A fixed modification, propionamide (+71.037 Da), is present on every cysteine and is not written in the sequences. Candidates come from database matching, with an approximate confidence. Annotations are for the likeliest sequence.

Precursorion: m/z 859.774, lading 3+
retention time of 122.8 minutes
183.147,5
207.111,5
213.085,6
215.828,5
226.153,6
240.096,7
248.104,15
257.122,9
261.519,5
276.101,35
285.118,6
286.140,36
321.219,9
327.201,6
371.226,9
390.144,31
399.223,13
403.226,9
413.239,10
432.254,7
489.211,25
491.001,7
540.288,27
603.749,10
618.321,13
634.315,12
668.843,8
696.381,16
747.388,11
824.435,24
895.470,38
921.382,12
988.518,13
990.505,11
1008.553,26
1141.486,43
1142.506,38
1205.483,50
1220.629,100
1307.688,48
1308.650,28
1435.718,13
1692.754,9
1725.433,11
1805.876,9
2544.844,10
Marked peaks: 403.226 (y3), 540.288 (y4), 696.381 (y6), 824.435 (y7), 895.470 (y8), 1008.553 (y9), 1220.629 (y11), 1307.688 (y12), 1435.718 (y13), 988.518 (y18^2+), 276.101 (b2), 390.144 (b3), 489.211 (b4), 248.104 (a2), 213.085 (int PD), 257.122 (int QQ), 327.201 (int NVL), 413.239 (int VALE)
Sequence: TCNVLVALEQQSPDIAQGVHLDR
Chance of being right: 99%
Next best: none close
Modified residues: only the fixed ones | Elemental formula: C109H181N33O37S | Monoisotopic mass: 2576.3017 Da | Backbone bonds with an ion: 13 of 22 | Taxon: Homo sapiens | Residues whose order the peaks leave open: T1-C2, V6-Q10, P13-D14, G18-V19, L21-R23

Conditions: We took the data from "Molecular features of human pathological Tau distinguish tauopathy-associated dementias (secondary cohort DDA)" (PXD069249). The origin of the sample is Homo sapiens. Sample details: material: brain tissue, Brodmann area 39; extract: sarkosyl-insoluble fraction; clinical group: corticobasal degeneration. enzyme=trypsin. Fragmentation was carried out by HCD, with Q Exactive HF as the instrument.